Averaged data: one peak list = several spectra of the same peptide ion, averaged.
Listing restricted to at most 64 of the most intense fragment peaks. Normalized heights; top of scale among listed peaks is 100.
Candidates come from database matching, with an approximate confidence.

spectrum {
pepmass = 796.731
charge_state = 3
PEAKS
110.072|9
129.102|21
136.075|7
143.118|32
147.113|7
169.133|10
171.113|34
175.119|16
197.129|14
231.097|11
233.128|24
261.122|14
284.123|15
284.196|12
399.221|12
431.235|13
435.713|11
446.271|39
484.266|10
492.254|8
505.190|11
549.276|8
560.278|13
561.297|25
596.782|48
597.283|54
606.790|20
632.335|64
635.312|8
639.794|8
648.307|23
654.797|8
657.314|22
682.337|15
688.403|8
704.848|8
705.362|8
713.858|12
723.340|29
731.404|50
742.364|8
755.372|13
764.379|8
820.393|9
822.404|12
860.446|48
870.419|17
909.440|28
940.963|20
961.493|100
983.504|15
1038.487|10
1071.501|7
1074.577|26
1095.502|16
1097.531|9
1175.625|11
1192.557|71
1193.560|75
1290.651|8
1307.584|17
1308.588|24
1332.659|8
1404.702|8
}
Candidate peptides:
- KFAHSNGQLN[Deamidated]DTLTEVADGTLR	almost certain, 99%
Mods: deamidation on N10
Monoisotopic mass: 2387.1717 Da
Intensity explained: 38%
Backbone bonds with an ion: 15 of 21
Protein match: NADPH:quinone oxidoreductase MdaB (mdaB, P0AEY5)
Location: 12-33
Stretches of unproven order: K1-H4, N6-G7, G19-L21
Ions assigned: Imm-H = 110.072; y1+ = 175.119; b8++ = 435.713; y4+ = 446.271; b4+ = 484.266; b9++ = 492.254; y5+ = 561.297; y6+ = 632.335; y7+ = 731.404; b7+ = 742.364; b15-H2O++ = 820.393; y8+ = 860.446; b8+ = 870.419; y17++ = 909.440; y9+ = 961.493; b9+ = 983.504; y10+ = 1074.577; y11+ = 1175.625; y12+ = 1290.651

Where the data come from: The sample material stems from Escherichia coli. Fragmentation type: HCD.